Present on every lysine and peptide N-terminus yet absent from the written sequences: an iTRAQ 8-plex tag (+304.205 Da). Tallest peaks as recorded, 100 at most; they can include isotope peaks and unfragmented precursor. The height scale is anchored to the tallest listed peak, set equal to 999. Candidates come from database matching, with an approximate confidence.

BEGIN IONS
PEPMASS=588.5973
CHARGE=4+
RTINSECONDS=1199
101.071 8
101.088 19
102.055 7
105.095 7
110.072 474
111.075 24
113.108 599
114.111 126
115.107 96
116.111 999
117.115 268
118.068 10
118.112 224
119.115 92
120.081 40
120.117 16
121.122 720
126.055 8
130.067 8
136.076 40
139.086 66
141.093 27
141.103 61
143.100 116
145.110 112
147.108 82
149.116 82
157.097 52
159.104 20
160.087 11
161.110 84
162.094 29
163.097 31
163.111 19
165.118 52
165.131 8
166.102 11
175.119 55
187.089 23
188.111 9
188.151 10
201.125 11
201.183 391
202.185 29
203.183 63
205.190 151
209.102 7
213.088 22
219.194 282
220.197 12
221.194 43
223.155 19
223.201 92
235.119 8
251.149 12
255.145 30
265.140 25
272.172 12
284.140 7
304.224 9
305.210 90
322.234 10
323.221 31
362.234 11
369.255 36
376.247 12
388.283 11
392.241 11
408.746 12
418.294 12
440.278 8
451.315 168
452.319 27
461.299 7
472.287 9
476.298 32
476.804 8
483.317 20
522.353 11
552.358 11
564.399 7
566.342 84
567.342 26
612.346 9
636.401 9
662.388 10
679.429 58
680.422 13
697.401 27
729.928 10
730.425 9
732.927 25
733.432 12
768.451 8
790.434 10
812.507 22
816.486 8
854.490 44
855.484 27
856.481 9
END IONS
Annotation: y1 (451.315) | y2 (566.342) | y3 (679.429) | y4 (816.486) | y4++ (408.746) | b1++ (369.255) | b3++ (483.317) | b5++ (612.346) | b7++ (697.401) | b8++ (732.927) | b9++ (768.451) | y3-NH3 (662.388) | E immonium (102.055) | H immonium (110.072) | cleaved tag (305.210) | reporter ion (113.108) | reporter ion (114.111) | reporter ion (115.107) | reporter ion (116.111) | reporter ion (117.115) | reporter ion (118.112) | reporter ion (119.115) | reporter ion (120.117) | reporter ion (121.122) | H immonium isotope (111.075) | y1 isotope (452.319) | y2 isotope (567.342) | b8++ isotope (733.432)
Top hit: KLDEEVAAAHLDK
Confidence: near certain
Modified residues: only the fixed ones
Monoisotopic mass: 2350.3624 Da
Bonds covered: 9 of 12
Protein match: adenosylhomocysteinase (A0A3Q1GSM9)
Position in protein: 390-402
Protein's organism: Acanthochromis polyacanthus
Residues whose order the peaks leave open: L2-D3, V6-A7

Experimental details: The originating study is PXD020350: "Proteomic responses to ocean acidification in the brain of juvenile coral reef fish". The sample was sourced from Acanthochromis polyacanthus. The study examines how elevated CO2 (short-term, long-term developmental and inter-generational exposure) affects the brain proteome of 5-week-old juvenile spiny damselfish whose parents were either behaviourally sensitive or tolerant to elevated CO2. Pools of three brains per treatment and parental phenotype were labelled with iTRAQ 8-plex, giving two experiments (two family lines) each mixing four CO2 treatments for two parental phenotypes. The sample: material: whole brain; time: juvenile, 5 weeks old; extract: protein, tryptic peptides, SCX fractionated; mixed channels: control and elevated CO2 (short-term, long-term, inter-generational) for sensitive and tolerant parental phenotypes. The protein sample was treated with trypsin for digestion. Instrument = Q Exactive HF.